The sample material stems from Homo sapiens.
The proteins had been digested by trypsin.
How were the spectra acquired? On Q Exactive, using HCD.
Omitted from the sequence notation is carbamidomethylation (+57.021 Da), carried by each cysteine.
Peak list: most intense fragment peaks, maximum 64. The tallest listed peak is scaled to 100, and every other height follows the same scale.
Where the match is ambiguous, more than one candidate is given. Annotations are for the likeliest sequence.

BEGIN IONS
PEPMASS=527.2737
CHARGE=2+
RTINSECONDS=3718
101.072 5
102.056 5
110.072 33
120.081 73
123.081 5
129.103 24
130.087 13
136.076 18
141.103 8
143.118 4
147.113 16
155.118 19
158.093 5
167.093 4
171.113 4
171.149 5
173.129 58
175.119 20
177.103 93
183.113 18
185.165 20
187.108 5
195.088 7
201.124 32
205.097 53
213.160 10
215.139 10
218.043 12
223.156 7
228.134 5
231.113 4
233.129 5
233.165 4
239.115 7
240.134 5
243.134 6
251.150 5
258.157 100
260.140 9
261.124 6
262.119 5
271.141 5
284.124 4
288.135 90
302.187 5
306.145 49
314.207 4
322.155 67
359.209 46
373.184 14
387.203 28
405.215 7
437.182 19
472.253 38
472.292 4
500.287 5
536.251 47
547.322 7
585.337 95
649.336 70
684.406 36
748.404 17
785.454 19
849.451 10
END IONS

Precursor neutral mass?
1052.533 Da, the result of (m/z minus 1.00728) times 2.

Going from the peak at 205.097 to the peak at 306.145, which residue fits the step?
A residue mass of 101.048, that of threonine (T), matches the observed gap of 101.048.

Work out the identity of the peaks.
ion	m/z
y1	175.12
y2	322.16
y3	437.18
y4	536.25
y5	649.34
y6	748.40
y7	849.45
b2	205.10
b3	306.15
b4	405.22
y1-NH3	158.09
y2-CH4SO	258.16
y3-CH4SO	373.18
y4-CH4SO	472.25
y5-CH4SO	585.34
y6-CH4SO	684.41
y7-CH4SO	785.45
b3-H2O	288.14
b4-H2O	387.20
b5-H2O	500.29
a2	177.10
internal-TV-CO	173.13
internal-TV-H2O	183.11
internal-VI-CO	185.17
internal-TV	201.12
internal-VI	213.16
internal-TVI	314.21
imm(F)	120.08

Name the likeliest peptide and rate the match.
GFTVIVDM(ox)R
Confidence in the match: 99%

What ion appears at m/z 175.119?
m/z 175.119 is identified as y1, representing the last residue (R), charge 1+.

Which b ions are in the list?
b2, b3 and b4.

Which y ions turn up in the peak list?
y1, y2, y3, y4, y5, y6 and y7.

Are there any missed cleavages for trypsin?
There are none.